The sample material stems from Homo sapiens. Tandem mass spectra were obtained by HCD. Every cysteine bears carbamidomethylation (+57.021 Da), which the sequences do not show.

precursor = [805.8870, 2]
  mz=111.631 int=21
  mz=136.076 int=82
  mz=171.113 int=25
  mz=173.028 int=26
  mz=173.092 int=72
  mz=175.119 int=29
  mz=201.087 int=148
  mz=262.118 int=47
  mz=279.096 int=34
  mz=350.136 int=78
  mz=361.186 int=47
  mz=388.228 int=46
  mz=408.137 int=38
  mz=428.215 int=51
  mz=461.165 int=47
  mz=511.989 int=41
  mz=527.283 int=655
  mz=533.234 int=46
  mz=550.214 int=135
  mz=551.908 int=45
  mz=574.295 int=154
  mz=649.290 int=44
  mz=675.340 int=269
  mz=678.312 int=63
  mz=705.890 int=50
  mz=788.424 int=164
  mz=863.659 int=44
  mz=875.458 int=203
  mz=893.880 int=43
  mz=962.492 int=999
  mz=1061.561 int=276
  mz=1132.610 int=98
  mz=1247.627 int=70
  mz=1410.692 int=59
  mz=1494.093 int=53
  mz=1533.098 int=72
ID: EYWAVSSLTGENVR
Probability correct: 90%
Other possibilities: none
Modified residues: none | Chemical formula: C71H107N19O24 | Theoretical neutral mass: 1609.7736 Da | Cleavages seen: 9 of 13 | Protein: Ras-related protein Rab-34 (RAB34, Q9BZG1)
Peak labels:
  mz=111.631 int=21 none
  mz=136.076 int=82 imm. Y
  mz=171.113 int=25 internal AV
  mz=173.028 int=26 none
  mz=173.092 int=72 none
  mz=175.119 int=29 y1
  mz=201.087 int=148 none
  mz=262.118 int=47 none
  mz=279.096 int=34 none
  mz=350.136 int=78 none
  mz=361.186 int=47 none
  mz=388.228 int=46 y3
  mz=408.137 int=38 none
  mz=428.215 int=51 none
  mz=461.165 int=47 none
  mz=511.989 int=41 none
  mz=527.283 int=655 none
  mz=533.234 int=46 none
  mz=550.214 int=135 none
  mz=551.908 int=45 none
  mz=574.295 int=154 y5
  mz=649.290 int=44 b5
  mz=675.340 int=269 y6
  mz=678.312 int=63 none
  mz=705.890 int=50 none
  mz=788.424 int=164 y7
  mz=863.659 int=44 none
  mz=875.458 int=203 y8
  mz=893.880 int=43 none
  mz=962.492 int=999 y9
  mz=1061.561 int=276 y10
  mz=1132.610 int=98 y11
  mz=1247.627 int=70 none
  mz=1410.692 int=59 none
  mz=1494.093 int=53 none
  mz=1533.098 int=72 none